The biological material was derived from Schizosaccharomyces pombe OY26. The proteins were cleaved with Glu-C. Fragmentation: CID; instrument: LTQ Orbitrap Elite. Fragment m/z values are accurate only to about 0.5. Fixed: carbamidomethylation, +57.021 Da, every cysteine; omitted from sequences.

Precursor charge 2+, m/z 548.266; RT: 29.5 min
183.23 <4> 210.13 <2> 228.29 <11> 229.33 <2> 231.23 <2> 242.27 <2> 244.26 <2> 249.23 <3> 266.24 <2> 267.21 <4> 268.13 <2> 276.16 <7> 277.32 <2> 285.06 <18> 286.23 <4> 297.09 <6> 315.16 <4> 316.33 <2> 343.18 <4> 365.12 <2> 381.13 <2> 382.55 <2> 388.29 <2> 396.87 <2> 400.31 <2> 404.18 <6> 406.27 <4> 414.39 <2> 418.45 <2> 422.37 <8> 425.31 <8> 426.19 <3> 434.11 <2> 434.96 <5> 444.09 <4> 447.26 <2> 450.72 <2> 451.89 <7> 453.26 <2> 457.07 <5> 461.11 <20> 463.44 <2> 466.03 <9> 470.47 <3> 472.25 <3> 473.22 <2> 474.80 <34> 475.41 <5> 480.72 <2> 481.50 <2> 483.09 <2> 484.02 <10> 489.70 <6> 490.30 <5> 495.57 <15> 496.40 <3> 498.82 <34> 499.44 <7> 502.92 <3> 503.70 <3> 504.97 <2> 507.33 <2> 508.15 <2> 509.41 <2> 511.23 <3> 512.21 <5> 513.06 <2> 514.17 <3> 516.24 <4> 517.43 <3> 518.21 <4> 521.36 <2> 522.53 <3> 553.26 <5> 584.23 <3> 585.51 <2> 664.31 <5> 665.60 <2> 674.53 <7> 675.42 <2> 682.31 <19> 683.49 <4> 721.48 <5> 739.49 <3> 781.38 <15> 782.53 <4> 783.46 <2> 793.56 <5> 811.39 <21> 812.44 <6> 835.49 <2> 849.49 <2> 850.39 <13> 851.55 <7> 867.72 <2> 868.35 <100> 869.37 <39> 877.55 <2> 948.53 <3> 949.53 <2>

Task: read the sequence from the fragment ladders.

The 2+ precursor at m/z 548.266 corresponds to a neutral mass of 1094.517 Da.

y-ion series, C-terminus onward, starting at 19.018 (water plus a proton):
y2 285.06: +266.04 = a gap, perhaps E + H
y3 422.37: +137.31 = H
y4 553.26: +130.89 = M
y5 682.31: +129.05 = E
y6 781.38: +99.07 = V
y7 868.35: +86.97 = S
From the end of the y ladder to the whole peptide (MH+): 227.17 = a gap, perhaps A + R, or K/Q + V, or L/I + N

b series, read from the N-terminus, starting from a proton (1.007):
b2 228.29: +227.28 = a gap, perhaps A + R, or K/Q + V, or L/I + N
b3 315.16: +86.87 = S
b(n) 674.53: +359.37 = unidentified residues
b(n) 811.39: +136.86 = H
b(n) 948.53: +137.14 = H
Whole peptide (MH+, less water) minus the last b ion: 128.98 = E

From these steps alone: <227.28>SVEMHHE.

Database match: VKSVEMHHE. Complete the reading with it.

Gap 227.28 -> VK (227.163)
The peptide's calculated mass is 1094.518 Da.

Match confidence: very high, 99%
Peak identities: 228.29 = b2, 285.06 = y2, 315.16 = b3, 404.18 = y3-H2O, 422.37 = y3, 474.80 = b8++, 498.82 = y8++, 553.26 = y4, 664.31 = y5-H2O, 674.53 = b6, 675.42 = b6 iso1, 682.31 = y5, 683.49 = y5 iso1, 781.38 = y6, 782.53 = y6 iso1, 811.39 = b7, 812.44 = b7 iso1, 850.39 = y7-H2O, 851.55 = y7-H2O iso1, 868.35 = y7, 869.37 = y7 iso1, 948.53 = b8, 949.53 = b8 iso1